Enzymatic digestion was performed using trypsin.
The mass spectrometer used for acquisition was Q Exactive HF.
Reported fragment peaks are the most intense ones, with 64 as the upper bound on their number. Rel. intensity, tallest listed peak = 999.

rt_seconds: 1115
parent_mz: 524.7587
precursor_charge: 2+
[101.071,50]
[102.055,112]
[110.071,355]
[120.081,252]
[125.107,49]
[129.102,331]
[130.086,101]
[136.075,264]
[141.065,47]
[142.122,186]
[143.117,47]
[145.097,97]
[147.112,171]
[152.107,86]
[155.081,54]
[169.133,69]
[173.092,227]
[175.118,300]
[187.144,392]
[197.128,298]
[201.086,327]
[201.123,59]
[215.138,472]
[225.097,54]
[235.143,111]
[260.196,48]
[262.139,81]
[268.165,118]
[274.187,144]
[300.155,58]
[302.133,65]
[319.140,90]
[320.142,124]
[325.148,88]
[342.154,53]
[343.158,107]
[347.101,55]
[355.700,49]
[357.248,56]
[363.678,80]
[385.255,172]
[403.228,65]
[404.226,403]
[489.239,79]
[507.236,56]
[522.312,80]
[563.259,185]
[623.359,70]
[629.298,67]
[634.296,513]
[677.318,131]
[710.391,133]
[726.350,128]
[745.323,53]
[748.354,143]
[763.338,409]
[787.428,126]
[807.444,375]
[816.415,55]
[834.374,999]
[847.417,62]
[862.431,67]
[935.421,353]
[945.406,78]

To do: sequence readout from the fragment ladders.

The precursor, m/z 524.7587 with charge state 2+, has neutral mass 1047.503 Da.

y series, reading in from the C-terminus, initial value water plus a proton (19.018):
y1 175.118: +156.100 = R
y2 274.187: +99.069 = V
y3 403.228: +129.041 = E
y4 563.259: +160.031 = C(+57.02)
y5 634.296: +71.037 = A
y6 763.338: +129.042 = E
y7 834.374: +71.036 = A
y8 935.421: +101.047 = T
MH+ - last y ion: 113.09 = L/I

This spectrum was matched to LTAEAC[+57.0215]EVR, which has a computed mass of 1047.502 Da. Note that the steps do not separate L from I.

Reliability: high, 99%
Assigned peaks: imm(E) = 102.055; internal TA-CO = 145.097; internal TA-H2O = 155.081; internal TA = 173.092; y1+ = 175.118; a2+ = 187.144; b2-H2O+ = 197.128; internal AE = 201.086; b2+ = 215.138; b3-H2O+ = 268.165; y2+ = 274.187; internal TAE = 302.133; y3+ = 403.228; y4+ = 563.259; y5+ = 634.296; y6-H2O+ = 745.323; y6+ = 763.338; y7+ = 834.374; y8+ = 935.421